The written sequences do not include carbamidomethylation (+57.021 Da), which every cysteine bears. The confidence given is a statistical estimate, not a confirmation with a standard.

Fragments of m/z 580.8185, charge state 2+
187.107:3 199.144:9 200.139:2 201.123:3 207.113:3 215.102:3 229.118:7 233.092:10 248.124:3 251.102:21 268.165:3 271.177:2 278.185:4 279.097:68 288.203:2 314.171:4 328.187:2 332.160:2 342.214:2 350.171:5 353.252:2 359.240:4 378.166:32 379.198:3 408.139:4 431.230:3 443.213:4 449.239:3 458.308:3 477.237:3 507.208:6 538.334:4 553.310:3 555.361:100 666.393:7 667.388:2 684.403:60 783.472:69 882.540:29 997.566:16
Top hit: YDVVEPVALR - very high, 99%
Calculated monoisotopic mass: 1159.6237 Da
Share of listed intensity explained: 92%
Protein: NADH-ubiquinone oxidoreductase 78 kDa subunit, mitochondrial (CTHT_0005960, G0RYA1)
Protein's organism: Chaetomium thermophilum
Cleavage: one end was not made by the enzyme
Interpreted peaks: int DV-CO (187.11), int VV (199.14), int VE-CO (201.12), int DV (215.10), int VE (229.12), a2+ (251.10), int PVA (268.17), y2-NH3+ (271.18), y5++ (278.19), b2+ (279.10), y2+ (288.20), int DVV (314.17), int VVE (328.19), y3-NH3+ (342.21), a3+ (350.17), y3+ (359.24), b3+ (378.17), int DVVE (443.21), a4+ (449.24), y4+ (458.31), b4+ (477.24), y5-NH3+ (538.33), y5+ (555.36), y6-H2O+ (666.39), y6+ (684.40), y7+ (783.47), y8+ (882.54), y9+ (997.57)

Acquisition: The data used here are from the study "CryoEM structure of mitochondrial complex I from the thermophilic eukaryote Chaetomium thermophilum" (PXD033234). Sample: Thermochaetoides thermophila. Sample conditions: material: purified mitochondrial complex I. Proteins were cut into peptides with trypsin. MS/MS on Orbitrap Fusion Lumos, fragmentation by HCD.